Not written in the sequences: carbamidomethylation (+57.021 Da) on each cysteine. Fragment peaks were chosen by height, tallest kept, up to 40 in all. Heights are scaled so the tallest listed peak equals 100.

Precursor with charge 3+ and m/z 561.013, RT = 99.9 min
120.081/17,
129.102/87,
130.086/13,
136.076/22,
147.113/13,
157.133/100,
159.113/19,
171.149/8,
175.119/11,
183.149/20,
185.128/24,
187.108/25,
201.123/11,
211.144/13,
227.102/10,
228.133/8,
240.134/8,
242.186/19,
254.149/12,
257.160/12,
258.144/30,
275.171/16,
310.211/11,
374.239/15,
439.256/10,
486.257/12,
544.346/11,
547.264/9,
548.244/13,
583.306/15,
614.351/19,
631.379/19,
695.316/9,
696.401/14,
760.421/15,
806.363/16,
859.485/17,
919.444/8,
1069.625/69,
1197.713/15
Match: AISVIKPIVESGIVQK, confident
Modifications: none; Chemical formula: C77H137N19O22; Intensity explained: 80%; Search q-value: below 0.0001; Measured neutral mass: 1680.017 Da; Order taken from the database: A1-I2, S3-I5, P7-I8, G12-I13
Fragment ions:
m/z 147.113: y1
m/z 275.171: y2
m/z 374.239: y3
m/z 544.346: y5
m/z 631.379: y6
m/z 760.421: y7
m/z 859.485: y8
m/z 1069.625: y10
m/z 1197.713: y11
m/z 185.128: b2
m/z 129.102: y1-H2O
m/z 130.086: y1-NH3
m/z 257.160: y2-H2O
m/z 258.144: y2-NH3
m/z 614.351: y6-NH3
m/z 254.149: b3-H2O
m/z 157.133: a2
m/z 159.113: internal SV-CO
m/z 183.149: internal PI-CO
m/z 187.108: internal SV
m/z 201.123: internal IS
m/z 211.144: internal PI
m/z 228.133: internal VQ
m/z 242.186: internal IK
m/z 310.211: internal PIV
m/z 439.256: internal PIVE
m/z 583.306: internal PIVESG

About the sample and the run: The sample originates from Schistosoma mansoni. Sample details: material: male head; time: adult, 45 days after mouse infection; sex: male. The peptides result from digestion with trypsin.